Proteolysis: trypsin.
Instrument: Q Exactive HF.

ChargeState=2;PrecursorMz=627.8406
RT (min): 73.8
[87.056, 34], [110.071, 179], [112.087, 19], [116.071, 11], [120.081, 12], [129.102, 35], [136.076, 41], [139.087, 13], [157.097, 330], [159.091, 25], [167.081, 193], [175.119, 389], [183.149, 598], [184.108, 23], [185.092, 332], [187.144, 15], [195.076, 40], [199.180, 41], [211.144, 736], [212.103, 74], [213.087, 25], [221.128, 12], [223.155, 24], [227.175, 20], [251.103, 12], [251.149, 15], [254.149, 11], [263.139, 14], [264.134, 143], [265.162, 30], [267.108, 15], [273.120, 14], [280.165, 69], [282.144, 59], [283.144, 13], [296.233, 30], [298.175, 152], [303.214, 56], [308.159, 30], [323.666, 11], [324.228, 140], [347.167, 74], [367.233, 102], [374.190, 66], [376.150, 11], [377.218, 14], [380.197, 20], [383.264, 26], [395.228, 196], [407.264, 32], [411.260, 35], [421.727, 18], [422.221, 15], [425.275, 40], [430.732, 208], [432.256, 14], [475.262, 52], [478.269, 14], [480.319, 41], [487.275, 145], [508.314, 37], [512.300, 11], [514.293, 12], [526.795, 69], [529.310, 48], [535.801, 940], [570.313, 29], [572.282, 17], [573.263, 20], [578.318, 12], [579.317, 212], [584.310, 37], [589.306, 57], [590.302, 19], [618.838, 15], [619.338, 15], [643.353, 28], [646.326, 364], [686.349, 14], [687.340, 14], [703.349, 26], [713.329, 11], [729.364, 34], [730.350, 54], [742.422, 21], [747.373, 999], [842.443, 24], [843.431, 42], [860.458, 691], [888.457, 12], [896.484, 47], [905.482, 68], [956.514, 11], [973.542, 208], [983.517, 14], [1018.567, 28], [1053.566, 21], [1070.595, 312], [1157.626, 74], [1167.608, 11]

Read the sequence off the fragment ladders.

The precursor, m/z 627.8406 with charge state 2+, has neutral mass 1253.667 Da.

y-ion ladder, read starting at the C-terminus, from H2O plus a proton (19.018):
y1 175.119: +156.101 = R
y3 347.167: +172.048 = a gap that fits D + G (order open)
y4 475.262: +128.095 = K
y5 589.306: +114.044 = N
y6 646.326: +57.020 = G
y7 747.373: +101.047 = T
y8 860.458: +113.085 = L/I
y9 973.542: +113.084 = L/I
y10 1070.595: +97.053 = P
y11 1157.626: +87.031 = S
Last y ion to MH+: 97.05 = P

b ions read from the N-terminal end; the starting point is a proton (1.007):
b2 185.092: +184.085 = a gap that fits P + S (order open)
b3 282.144: +97.052 = P
b4 395.228: +113.084 = L/I
b5 508.314: +113.086 = L/I

What the steps support is PSPLLTGNK{172.048}R; they leave the rest open. Each L may be isoleucine.

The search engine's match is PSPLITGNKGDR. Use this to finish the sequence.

GD accounts for the 172.048 gap (calc. 172.048).
The whole peptide comes to 1253.673 Da, against 1253.667 measured.

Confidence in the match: 90%
Fragment annotation: 175.119: y1; 347.167: y3; 475.262: y4; 589.306: y5; 646.326: y6; 323.666: y6^2; 747.373: y7; 374.190: y7^2; 860.458: y8; 430.732: y8^2; 973.542: y9; 487.275: y9^2; 1070.595: y10; 535.801: y10^2; 1157.626: y11; 579.317: y11^2; 185.092: b2; 282.144: b3; 395.228: b4; 508.314: b5; 273.120: y2-17; 572.282: y5-17; 729.364: y7-18; 730.350: y7-17; 842.443: y8-18; 843.431: y8-17; 421.727: y8-18^2; 422.221: y8-17^2; 956.514: y9-17; 478.269: y9-18^2; 1053.566: y10-17; 526.795: y10-18^2; 570.313: y11-18^2; 167.081: b2-18; 264.134: b3-18; 377.218: b4-18; 157.097: a2; 254.149: a3; 367.233: a4; 480.319: a5; 618.838: precursor-18^2; 183.149: internal PL-28; 199.180: internal LI-28; 211.144: internal PL; 227.175: internal LI; 280.165: internal SPL-18; 298.175: internal SPL; 324.228: internal PLI; 411.260: internal SPLI; 425.275: internal PLIT; 87.056: imm. N; 112.087: imm. R-17; 283.144: b3 iso1; 590.302: y5 iso1; 619.338: precursor-18^2 iso1